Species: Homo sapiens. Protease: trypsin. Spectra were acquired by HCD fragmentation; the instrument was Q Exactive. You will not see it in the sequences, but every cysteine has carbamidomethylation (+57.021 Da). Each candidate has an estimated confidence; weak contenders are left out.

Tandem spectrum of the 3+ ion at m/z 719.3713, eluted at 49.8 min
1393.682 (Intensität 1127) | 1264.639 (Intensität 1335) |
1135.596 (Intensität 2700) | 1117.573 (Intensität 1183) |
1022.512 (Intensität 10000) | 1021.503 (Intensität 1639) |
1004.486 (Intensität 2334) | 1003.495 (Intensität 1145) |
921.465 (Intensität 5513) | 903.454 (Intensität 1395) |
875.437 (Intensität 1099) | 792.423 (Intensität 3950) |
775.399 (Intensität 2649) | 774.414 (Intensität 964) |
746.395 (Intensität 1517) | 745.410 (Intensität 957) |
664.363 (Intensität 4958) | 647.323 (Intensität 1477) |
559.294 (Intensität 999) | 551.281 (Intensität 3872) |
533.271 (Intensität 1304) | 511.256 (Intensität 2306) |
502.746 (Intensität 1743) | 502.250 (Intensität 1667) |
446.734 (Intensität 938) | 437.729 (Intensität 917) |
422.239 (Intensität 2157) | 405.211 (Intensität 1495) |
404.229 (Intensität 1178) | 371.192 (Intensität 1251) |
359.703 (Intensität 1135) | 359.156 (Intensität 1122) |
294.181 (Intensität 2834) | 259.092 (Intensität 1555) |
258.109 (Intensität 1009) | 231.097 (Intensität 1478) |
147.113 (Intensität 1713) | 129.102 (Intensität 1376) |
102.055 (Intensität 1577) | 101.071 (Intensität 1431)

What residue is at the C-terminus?
Residue: lysine (K).

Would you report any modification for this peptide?
No, none to report.

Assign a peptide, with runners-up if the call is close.
QKHAQAVEELTEQLEQFK
Confidence in the match: 99%

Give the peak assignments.
y1 (147.11); y2 (294.18); y3 (422.24); y4 (551.28); y6 (792.42); y7 (921.47); y8 (1022.51); y9 (1135.60); y10 (1264.64); y11 (1393.68); b8++ (446.73); b9 (1021.50); b9++ (511.26); y1-H2O (129.10); y3-H2O (404.23); y3-NH3 (405.21); y4-H2O (533.27); y6-H2O (774.41); y6-NH3 (775.40); y7-H2O (903.45); b6-NH3 (647.32); b7-H2O (745.41); b7-NH3 (746.40); b8-NH3 (875.44); b8-H2O++ (437.73); b9-H2O (1003.50); b9-NH3 (1004.49); b9-H2O++ (502.25); b9-NH3++ (502.75); a1 (101.07); internal TE (231.10); internal EQ (258.11); internal EE (259.09); internal TEQ (359.16); internal EQL (371.19); imm(E) (102.06)

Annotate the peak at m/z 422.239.
At m/z 422.239 the ion is y3, which denotes the last 3 residues (QFK), charge 1+.

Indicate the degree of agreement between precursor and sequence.
Expected m/z 719.3709; deviation +0.5 ppm.

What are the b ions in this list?
b8 and b9.